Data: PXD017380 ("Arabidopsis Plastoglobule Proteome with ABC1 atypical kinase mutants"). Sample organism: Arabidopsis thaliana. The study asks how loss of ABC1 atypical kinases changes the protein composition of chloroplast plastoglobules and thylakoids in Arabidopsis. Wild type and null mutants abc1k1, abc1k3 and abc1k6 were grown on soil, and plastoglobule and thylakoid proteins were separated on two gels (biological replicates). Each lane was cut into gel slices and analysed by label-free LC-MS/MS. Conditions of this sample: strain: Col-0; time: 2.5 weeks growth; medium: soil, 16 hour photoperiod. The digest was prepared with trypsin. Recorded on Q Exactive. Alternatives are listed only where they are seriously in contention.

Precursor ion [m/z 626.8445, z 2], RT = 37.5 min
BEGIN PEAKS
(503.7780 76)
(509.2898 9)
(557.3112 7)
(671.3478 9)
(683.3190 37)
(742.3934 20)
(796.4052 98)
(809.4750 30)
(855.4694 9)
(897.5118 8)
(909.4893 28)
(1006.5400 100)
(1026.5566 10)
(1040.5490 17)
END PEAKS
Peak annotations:
503.78  y9²⁺
683.32  y6
796.41  y7
909.49  y8
1006.54  y9
Rank 1: FVPILC(pam)GSAFK
Estimated confidence: long shot
Measured neutral mass: 1251.674 Da